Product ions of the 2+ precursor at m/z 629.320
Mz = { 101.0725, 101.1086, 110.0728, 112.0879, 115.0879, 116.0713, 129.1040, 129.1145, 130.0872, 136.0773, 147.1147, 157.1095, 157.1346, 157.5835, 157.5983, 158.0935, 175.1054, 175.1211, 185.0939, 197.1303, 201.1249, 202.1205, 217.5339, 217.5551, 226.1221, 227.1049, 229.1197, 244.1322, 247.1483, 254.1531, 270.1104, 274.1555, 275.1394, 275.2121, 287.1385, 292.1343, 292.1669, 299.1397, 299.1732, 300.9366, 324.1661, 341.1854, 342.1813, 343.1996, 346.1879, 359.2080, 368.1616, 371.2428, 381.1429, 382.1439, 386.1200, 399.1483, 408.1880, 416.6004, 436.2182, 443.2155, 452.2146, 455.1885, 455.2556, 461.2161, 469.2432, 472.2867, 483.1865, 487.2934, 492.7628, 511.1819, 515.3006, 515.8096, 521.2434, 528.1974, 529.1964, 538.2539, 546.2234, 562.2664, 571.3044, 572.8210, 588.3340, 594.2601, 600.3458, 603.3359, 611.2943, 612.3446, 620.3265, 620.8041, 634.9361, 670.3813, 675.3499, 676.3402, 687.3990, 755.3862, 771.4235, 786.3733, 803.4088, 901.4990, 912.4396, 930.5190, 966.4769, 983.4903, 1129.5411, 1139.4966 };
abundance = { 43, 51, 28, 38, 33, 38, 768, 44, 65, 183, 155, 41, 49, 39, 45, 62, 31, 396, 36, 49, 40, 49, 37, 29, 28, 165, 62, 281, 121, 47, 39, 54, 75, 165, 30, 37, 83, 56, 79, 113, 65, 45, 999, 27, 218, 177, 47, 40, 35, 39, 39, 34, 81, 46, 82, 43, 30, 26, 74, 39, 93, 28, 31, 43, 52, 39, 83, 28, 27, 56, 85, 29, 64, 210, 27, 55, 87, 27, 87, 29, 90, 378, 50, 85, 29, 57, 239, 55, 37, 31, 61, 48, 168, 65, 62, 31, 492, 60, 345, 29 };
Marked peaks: {"175.1211": "y1 +R", "346.1879": "y3 +NG", "461.2161": "y4 +D", "562.2664": "y5 +T", "675.3499": "y6 +L", "803.4088": "y7 +Q", "966.4769": "y8 +Y", "1129.5411": "y9 +Y", "292.1669": "b2 +KY", "157.1095": "y1-H2O", "158.0935": "y1-NH3", "274.1555": "b2-H2O", "275.1394": "b2-NH3", "101.1086": "a1", "620.8041": "p-NH3(2+)", "343.1996": "internal-QLT", "101.0725": "imm(Q)", "112.0879": "imm(R-NH3)", "129.1145": "imm(R)", "136.0773": "imm(Y)"}
Peptide matches:
- KYYQLTDNGR 90%
PTMs: none; Theoretical neutral mass: 1256.6149 Da; Explained intensity: 30%; Cleavages seen: 8 of 9; Neutral mass: 1256.625 Da; Order not fixed by the main ion series: N8-G9

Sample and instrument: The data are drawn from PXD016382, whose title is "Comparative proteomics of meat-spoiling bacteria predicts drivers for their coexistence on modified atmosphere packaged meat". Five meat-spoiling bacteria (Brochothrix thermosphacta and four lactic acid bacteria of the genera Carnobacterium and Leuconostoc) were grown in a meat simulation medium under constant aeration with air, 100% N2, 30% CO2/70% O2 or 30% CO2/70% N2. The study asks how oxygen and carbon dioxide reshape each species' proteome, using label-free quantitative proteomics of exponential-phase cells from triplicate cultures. The proteins underwent trypsin digestion. For these measurements the instrument was Q Exactive HF-X and fragmentation was done by HCD.